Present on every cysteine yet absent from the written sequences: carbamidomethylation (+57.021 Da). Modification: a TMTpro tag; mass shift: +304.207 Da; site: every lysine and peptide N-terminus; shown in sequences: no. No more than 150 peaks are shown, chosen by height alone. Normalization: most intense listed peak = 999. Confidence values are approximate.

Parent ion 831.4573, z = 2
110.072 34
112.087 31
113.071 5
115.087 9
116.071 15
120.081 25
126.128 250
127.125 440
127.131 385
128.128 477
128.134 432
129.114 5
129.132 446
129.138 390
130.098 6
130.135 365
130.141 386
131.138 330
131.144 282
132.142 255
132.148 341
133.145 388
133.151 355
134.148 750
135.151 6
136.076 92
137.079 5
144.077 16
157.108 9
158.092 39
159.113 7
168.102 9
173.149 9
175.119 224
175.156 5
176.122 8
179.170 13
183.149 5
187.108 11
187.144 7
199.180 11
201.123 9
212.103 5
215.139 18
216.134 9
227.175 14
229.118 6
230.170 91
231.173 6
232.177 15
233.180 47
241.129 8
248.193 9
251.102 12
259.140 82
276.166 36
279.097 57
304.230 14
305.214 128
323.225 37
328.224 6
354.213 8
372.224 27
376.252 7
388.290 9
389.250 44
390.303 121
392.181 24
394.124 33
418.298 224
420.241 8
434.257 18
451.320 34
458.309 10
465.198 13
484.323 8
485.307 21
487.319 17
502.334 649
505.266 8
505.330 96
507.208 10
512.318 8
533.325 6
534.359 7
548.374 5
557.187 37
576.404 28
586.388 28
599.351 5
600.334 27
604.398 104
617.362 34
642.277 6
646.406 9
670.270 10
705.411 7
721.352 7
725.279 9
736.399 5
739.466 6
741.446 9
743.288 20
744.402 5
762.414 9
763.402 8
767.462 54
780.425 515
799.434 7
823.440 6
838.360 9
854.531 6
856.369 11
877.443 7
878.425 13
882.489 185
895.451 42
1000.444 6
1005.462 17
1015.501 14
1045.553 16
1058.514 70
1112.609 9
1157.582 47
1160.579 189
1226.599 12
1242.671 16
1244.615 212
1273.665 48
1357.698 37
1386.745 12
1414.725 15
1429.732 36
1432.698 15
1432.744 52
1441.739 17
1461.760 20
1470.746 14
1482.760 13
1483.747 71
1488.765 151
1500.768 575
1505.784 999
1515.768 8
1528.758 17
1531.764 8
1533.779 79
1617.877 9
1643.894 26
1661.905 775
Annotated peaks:
y1 175.119
y2 276.166
y3 389.250
y4 502.334
y5 617.362
y6 780.425
y7 895.451
y8 1058.514
y9 1157.582
y10 1244.615
b1 418.298
b2 505.330
b3 604.398
b4 767.462
b5 882.489
b6 1045.553
b7 1160.579
b8 1273.665
b9 1386.745
y1-18 157.108
y1-17 158.092
y2-17 259.140
y3-17 372.224
y4-18 484.323
y4-17 485.307
y5-18 599.351
y5-17 600.334
y6-18 762.414
y6-17 763.402
y7-18 877.443
y7-17 878.425
y10-18 1226.599
b2-18 487.319
b3-18 586.388
a1 390.303
a3 576.404
a4 739.466
parent 1661.905
internal SV-28 159.113
internal SV 187.108
internal LT-28 187.144
internal LL-28 199.180
internal DL-28 201.123
internal LT 215.139
internal LL 227.175
internal DL 229.118
internal YD-28 251.102
internal YD 279.097
internal LLT 328.224
internal YDL 392.181
internal DYD 394.124
internal SVYD 465.198
internal YDLL 505.266
internal DYDL 507.208
internal YDYD 557.187
imm R-17 112.087
imm R 129.114
imm Y 136.076
whole tag 305.214
reporter 126.128
reporter 127.125
reporter 127.131
reporter 128.128
reporter 128.134
reporter 129.132
reporter 129.138
reporter 130.135
reporter 130.141
reporter 131.138
reporter 131.144
reporter 132.142
reporter 132.148
reporter 133.145
reporter 133.151
reporter 134.148
reporter 135.151
imm Y 13C 137.079
y1 13C 176.122
Matches:
1) ISVYDYDLLTR: 0.99
Molecular formula: C70[13C]7H121N15[15N]2O23
Calculated mass: 1660.8997 Da
Share of listed intensity explained: 79%
Cleavages seen: 10 of 10
Source protein: Myoferlin isoform X1 (MYOF, A0A9F2WFG4)
Location: 1618-1628
Precursor neutral mass: 1660.900 Da
Residues the ladder does not order: none

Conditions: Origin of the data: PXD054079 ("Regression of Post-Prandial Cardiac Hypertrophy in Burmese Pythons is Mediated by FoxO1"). The sample was prepared from Python bivittatus. Conditions of this sample: material: heart ventricle tissue; mixed: pooled feeding timepoints (TMT multiplex). The protein sample was treated with trypsin for digestion. For these measurements the instrument was Q Exactive HF-X. Where isotope peaks gave a fragment's charge, it was converted to its singly charged m/z.